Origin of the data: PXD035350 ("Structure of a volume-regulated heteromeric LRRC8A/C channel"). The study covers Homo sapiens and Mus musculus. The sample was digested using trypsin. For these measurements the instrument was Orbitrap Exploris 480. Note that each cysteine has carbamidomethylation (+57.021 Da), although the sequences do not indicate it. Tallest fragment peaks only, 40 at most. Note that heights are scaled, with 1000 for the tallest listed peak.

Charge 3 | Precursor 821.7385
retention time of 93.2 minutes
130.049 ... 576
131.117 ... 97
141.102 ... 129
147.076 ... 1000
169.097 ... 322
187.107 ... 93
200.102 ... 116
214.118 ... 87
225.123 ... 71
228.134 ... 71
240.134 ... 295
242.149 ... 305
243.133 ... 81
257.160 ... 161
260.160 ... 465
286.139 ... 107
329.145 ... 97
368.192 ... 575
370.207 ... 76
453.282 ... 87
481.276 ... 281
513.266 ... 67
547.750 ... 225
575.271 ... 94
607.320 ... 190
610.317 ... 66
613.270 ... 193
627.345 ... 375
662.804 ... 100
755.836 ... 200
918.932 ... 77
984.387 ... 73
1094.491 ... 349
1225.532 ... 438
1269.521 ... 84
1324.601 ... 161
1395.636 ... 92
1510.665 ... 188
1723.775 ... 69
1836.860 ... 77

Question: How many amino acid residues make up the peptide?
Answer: 22 residues in total.

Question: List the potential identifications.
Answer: LQVEHPCTEMVADVNLPAAQLQ
ID confidence: 0.99

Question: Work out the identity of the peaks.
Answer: y(1)-NH3 130.049 | internal PA-CO 141.102 | y(1) 147.076 | internal PA 169.097 | internal AQ 200.102 | internal VN 214.118 | b(2)-NH3 225.123 | internal QV 228.134 | internal PAA 240.134 | b(2) 242.149 | y(2)-NH3 243.133 | y(2) 260.160 | internal VAD 286.139 | internal DVN 329.145 | internal PAAQ 368.192 | y(3)-H2O 370.207 | internal PAAQL 481.276 | y(5)-NH3 513.266 | b(9)^2+ 547.750 | b(5) 607.320 | y(6)-NH3 610.317 | b(10)^2+ 613.270 | y(6) 627.345 | b(11)^2+ 662.804 | b(13)^2+ 755.836 | b(16)^2+ 918.932 | b(9) 1094.491 | b(10) 1225.532 | b(11) 1324.601 | b(12) 1395.636 | b(13) 1510.665 | b(15) 1723.775 | b(16) 1836.860